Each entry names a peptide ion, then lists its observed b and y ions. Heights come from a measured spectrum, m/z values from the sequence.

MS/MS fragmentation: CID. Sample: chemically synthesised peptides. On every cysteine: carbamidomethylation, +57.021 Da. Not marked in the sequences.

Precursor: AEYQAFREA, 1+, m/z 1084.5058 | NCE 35
#1 m=492.209 i=2 = b(4)
#2 m=522.267 i=2 = y(4)
#3 m=563.246 i=5 = b(5)
#4 m=593.304 i=3 = y(5)
#5 m=710.314 i=3 = b(6)
#6 m=721.363 i=2 = y(6)
#7 m=866.416 i=20 = b(7)
#8 m=884.426 i=100 = y(7)
#9 m=995.458 i=15 = b(8)
#10 m=1013.469 i=34 = y(8)

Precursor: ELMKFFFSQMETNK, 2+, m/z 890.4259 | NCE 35
#1 m=261.156 i=2 = y(2)
#2 m=362.203 i=14 = y(3)
#3 m=374.174 i=5 = b(3)
#4 m=491.246 i=10 = y(4)
#5 m=502.269 i=7 = b(4)
#6 m=622.286 i=17 = y(5)
#7 m=649.338 i=19 = b(5)
#8 m=703.842 i=33 = y(11)++
#9 m=750.345 i=14 = y(6)
#10 m=760.352 i=2 = b(12)++
#11 m=769.363 i=36 = y(12)++
#12 m=796.406 i=19 = b(6)
#13 m=817.373 i=5 = b(13)++
#14 m=825.905 i=19 = y(13)++
#15 m=837.377 i=55 = y(7)
#16 m=943.475 i=14 = b(7)
#17 m=984.445 i=55 = y(8)
#18 m=1030.507 i=5 = b(8)
#19 m=1131.514 i=86 = y(9)
#20 m=1158.565 i=10 = b(9)
#21 m=1278.582 i=100 = y(10)
#22 m=1289.606 i=7 = b(10)
#23 m=1406.677 i=10 = y(11)
#24 m=1418.648 i=10 = b(11)
#25 m=1519.696 i=5 = b(12)
#26 m=1537.718 i=2 = y(12)
#27 m=1633.739 i=2 = b(13)

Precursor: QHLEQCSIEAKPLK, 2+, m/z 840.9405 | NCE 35
#1 m=357.250 i=100 = y(3)
#2 m=379.209 i=17 = b(3)
#3 m=485.345 i=33 = y(4)
#4 m=498.732 i=8 = b(8)++
#5 m=508.251 i=17 = b(4)
#6 m=556.382 i=67 = y(5)
#7 m=685.424 i=42 = y(6)
#8 m=708.382 i=33 = y(12)++
#9 m=767.888 i=42 = b(13)++
#10 m=776.911 i=100 = y(13)++
#11 m=796.341 i=67 = b(6)
#12 m=798.508 i=33 = y(7)
#13 m=885.540 i=25 = y(8)
#14 m=996.457 i=17 = b(8)
#15 m=1045.571 i=33 = y(9)
#16 m=1125.499 i=17 = b(9)
#17 m=1173.630 i=42 = y(10)
#18 m=1196.536 i=25 = b(10)
#19 m=1302.672 i=42 = y(11)
#20 m=1324.631 i=25 = b(11)
#21 m=1415.756 i=42 = y(12)